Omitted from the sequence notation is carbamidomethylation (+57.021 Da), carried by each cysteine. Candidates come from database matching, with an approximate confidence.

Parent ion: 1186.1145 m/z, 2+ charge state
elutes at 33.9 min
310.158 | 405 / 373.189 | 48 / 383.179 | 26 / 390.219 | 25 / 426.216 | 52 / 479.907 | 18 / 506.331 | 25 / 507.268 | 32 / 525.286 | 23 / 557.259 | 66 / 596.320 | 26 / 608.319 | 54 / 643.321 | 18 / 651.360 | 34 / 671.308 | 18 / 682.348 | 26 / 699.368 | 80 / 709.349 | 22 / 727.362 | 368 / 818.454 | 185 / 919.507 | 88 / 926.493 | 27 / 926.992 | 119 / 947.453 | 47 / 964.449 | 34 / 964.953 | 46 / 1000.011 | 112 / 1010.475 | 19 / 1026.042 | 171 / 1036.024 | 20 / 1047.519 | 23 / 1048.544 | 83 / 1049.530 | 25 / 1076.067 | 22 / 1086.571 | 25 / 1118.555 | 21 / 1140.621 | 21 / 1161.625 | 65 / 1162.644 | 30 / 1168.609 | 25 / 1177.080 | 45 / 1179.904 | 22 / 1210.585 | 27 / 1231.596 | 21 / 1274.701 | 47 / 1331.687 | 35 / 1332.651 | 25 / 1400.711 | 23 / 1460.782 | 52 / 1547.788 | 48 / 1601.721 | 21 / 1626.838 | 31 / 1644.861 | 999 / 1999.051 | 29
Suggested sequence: GLMAK[Biotin]PSGEIIETPITANFR
Est. probability: 90%
Close rivals: n/a
Calculated monoisotopic mass: 2370.2076 Da | Precursor error: +2.9 ppm | Bonds covered: 11 of 19
Marked peaks:
507.27,y4
608.32,y5
818.45,y7
919.51,y8
1048.54,y9
1161.63,y10
1274.70,y11
1460.78,y13
1547.79,y14
1644.86,y15
1999.05,y16
1000.01,y16++
373.19,b4
727.36,b5
1210.59,b10
1626.84,y15-H2O
709.35,b5-H2O
699.37,a5
426.22,internal AK[Biotin]
557.26,internal MAK[Biotin]

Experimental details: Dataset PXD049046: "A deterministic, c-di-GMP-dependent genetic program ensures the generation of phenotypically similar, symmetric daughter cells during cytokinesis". The sample material stems from Myxococcus xanthus. Sample details: material: cells; treatment: biotin 100 µM and cephalexin 35 µg/ml; time: 4 h; medium: 1% CTT liquid medium; extract: streptavidin enrichment of biotinylated proteins, on-bead tryptic digest. Peptides were generated by digestion with trypsin. Instrument: Orbitrap Exploris 480, HCD.